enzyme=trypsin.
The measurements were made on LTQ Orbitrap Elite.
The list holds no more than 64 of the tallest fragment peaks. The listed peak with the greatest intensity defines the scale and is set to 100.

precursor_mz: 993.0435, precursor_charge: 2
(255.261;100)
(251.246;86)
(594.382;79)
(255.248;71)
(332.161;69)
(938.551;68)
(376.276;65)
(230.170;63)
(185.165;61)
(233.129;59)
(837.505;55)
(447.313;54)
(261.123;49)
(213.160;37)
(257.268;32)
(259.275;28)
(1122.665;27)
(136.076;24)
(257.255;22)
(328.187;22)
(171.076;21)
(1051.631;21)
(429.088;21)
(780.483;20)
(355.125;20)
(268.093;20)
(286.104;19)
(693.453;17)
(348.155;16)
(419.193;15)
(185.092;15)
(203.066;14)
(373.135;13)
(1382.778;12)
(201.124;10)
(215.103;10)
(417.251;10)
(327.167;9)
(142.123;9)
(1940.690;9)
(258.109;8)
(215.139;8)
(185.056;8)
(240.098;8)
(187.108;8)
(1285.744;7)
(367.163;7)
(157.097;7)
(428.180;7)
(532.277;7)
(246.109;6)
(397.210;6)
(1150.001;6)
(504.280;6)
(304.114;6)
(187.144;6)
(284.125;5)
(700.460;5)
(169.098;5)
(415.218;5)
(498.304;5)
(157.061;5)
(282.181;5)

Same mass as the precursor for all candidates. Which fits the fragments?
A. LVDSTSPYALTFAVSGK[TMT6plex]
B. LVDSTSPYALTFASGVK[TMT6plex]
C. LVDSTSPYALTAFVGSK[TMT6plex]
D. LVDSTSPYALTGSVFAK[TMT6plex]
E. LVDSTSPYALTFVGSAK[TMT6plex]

D, which is LVDSTSPYALTGSVFAK[TMT6plex].

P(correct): 99%
Assigned peaks:
376.276 → y1+
447.313 → y2+
594.382 → y3+
693.453 → y4+
780.483 → y5+
837.505 → y6+
938.551 → y7+
1051.631 → y8+
1122.665 → y9+
1285.744 → y10+
1382.778 → y11+
213.160 → b2+
328.187 → b3+
415.218 → b4+
397.210 → b4-H2O+
185.165 → a2+
246.109 → int. TGS
286.104 → int. DST-H2O
304.114 → int. DST
332.161 → int. PYA
348.155 → int. SPY
419.193 → int. SPYA
136.076 → imm(Y)
230.170 → tag ion